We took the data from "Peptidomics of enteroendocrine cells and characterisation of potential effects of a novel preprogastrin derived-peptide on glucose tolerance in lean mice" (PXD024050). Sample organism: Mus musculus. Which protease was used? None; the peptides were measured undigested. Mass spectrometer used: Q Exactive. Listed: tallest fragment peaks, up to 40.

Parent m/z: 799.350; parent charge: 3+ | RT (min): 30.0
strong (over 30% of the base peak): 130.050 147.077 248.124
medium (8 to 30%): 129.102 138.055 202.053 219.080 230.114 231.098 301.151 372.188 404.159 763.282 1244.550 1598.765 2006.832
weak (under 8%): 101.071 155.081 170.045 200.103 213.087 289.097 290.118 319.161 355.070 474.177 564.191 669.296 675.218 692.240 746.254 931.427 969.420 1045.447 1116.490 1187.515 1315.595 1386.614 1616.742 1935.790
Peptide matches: {"AM[+15.9949]ANC[+57.0215]QAAQGQYVHTGSSGAAATQ": "good, 90%"}
PTMs: oxidation on M2 and carbamidomethylation on C5; Calculated monoisotopic mass: 2395.0281 Da; Share of listed intensity explained: 79%; Bonds covered: 11 of 23; Protein's organism: Mus musculus; Order taken from the database: A1-M2, A8-G19
Fragment ions:
101.071,Imm-Q
130.050,y1-NH3+
147.077,y1+
155.081,b2-CH4SO+
200.103,internal QA
219.080,b2+
230.114,y2-H2O+
231.098,y2-NH3+
248.124,y2+
289.097,internal C[+57.0215]Q
290.118,b3+
301.151,y3-H2O+
319.161,y3+
372.188,y4-H2O+
404.159,b4+
474.177,internal ANC[+57.0215]Q
564.191,b5+
675.218,b6-NH3+
692.240,b6+
746.254,b7-NH3+
763.282,b7+
1045.447,y21-NH3++
1116.490,b23-H2O++
1616.742,y17-NH3+
1935.790,b19+
2006.832,b20+